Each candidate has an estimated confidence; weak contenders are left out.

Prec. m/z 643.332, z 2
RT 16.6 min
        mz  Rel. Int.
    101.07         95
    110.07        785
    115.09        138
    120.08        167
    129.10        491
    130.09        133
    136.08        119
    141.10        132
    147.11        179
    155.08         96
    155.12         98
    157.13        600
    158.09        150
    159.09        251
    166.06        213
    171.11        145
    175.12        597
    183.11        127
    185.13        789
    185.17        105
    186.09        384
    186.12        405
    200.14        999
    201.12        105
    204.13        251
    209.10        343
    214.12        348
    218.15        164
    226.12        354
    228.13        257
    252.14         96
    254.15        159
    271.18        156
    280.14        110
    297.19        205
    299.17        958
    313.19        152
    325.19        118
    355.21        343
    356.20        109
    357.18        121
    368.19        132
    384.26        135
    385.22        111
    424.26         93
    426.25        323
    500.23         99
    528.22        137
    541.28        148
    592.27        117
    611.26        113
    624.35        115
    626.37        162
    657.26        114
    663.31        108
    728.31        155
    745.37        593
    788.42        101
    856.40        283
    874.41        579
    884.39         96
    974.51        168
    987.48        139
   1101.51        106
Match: LANIEGFDAHAK - 0.99
Chemical formula: C57H88N16O18 | From protein: Histidinol dehydrogenase (hisD, A0A0K2G8J1) | Residues: 409-420 | Protein's organism: Nitrospira moscoviensis | Precursor neutral mass: 1284.649 Da
Assigned peaks: 200.14 y2-H2O; 299.17 b3; 185.13 b2; 110.07 immonium H; 157.13 a2; 745.37 y7; 874.41 y8; 129.10 y1-H2O; 186.09 internal-AN; 209.10 internal-AH; 355.21 y3; 426.25 y4; 856.40 y8-H2O; 228.13 internal-NI; 147.11 y1; 120.08 immonium F; 218.15 y2; 271.18 a3; 158.09 internal-AN-CO; 541.28 y5; 987.48 y9; 130.09 y1-NH3; 357.18 internal-NIE; 280.14 internal-AHA; 201.12 y2-NH3

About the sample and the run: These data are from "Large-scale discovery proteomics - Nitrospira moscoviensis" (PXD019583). The origin of the sample is Nitrospira moscoviensis. The sample: strain: M-1; genome: NZ_CP011801.1; material: cells; medium: NOB mineral salts medium with nitrite; setting: membrane bioreactor, steady state; extract: membrane protein fraction (DDM solubilised). The proteins underwent trypsin digestion. Acquisition was done on Q Exactive.